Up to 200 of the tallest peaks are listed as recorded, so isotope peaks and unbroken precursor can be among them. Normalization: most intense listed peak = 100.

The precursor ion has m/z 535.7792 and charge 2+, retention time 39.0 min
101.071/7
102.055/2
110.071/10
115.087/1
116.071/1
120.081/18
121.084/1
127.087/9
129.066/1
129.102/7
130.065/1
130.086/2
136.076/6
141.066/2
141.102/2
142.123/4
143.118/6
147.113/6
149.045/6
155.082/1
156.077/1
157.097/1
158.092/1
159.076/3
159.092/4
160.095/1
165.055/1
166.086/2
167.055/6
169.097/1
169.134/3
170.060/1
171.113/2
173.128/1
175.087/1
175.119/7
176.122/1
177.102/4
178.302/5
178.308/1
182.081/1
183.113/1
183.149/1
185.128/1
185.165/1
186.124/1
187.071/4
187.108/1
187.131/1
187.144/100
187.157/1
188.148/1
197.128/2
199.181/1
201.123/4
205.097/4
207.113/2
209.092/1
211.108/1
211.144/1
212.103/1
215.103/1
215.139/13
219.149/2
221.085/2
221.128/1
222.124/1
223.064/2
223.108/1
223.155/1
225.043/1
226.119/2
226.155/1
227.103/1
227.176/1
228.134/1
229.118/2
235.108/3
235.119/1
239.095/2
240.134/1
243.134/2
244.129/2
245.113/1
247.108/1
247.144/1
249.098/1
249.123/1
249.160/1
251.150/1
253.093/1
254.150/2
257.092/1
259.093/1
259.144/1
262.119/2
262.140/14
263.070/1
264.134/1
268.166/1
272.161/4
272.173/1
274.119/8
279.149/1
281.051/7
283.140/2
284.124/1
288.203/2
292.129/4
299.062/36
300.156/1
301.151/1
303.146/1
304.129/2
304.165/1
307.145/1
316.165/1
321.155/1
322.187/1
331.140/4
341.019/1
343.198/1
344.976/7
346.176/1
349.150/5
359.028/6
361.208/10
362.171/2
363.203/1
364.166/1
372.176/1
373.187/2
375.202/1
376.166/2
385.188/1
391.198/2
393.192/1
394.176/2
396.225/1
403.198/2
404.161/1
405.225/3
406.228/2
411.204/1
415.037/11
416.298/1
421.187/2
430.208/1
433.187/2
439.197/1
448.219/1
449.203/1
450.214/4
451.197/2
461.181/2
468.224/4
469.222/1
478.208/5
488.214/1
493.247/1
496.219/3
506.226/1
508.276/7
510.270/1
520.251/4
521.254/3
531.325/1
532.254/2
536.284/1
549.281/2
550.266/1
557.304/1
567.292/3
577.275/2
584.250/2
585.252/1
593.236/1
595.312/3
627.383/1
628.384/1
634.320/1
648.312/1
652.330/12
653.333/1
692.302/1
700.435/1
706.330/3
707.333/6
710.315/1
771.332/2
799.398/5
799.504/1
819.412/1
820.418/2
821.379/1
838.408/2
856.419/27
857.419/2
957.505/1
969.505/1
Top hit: TLGFGSFVDK - 99%
Theoretical neutral mass: 1069.5444 Da
Error: -0.5 ppm
Bonds covered: 9 of 9
Measured neutral mass: 1069.544 Da
Peptide ends: one end was not made by the enzyme
Order not fixed by the main ion series: none
Fragment ions:
mz,ion
120.081,F immonium
121.084,F immonium isotope
129.102,y1-H2O
130.086,y1-NH3
143.118,internal LG-CO
147.113,y1
171.113,internal LG
177.102,internal GF-CO
187.108,internal VD-CO
187.144,a2
188.148,a2 isotope
197.128,b2-H2O
205.097,internal GF
207.113,internal SF-CO
215.103,internal VD
215.139,b2
219.149,internal FV-CO
235.108,internal SF
244.129,y2-H2O
245.113,y2-NH3
247.144,internal FV
254.150,b3-H2O
262.119,internal GFG
262.140,y2
272.161,b3
274.119,internal FGS-H2O
292.129,internal FGS
343.198,y3-H2O
349.150,internal GFGS
361.208,y3
362.171,internal FVD
375.202,internal LGFG
391.198,y7-H2O++
439.197,internal FGSF
449.203,internal SFVD
508.276,y4
595.312,y5
634.320,y6-H2O
652.330,y6
653.333,y6 isotope
799.398,y7
838.408,y8-H2O
856.419,y8
857.419,y8 isotope
969.505,y9

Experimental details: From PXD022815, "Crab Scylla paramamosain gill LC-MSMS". The biological material was derived from Scylla paramamosain. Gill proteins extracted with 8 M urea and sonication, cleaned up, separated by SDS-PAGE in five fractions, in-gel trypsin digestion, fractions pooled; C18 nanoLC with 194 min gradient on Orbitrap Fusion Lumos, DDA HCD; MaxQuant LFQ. Digestion of the proteins employed trypsin. Acquisition: HCD on Orbitrap Fusion Lumos.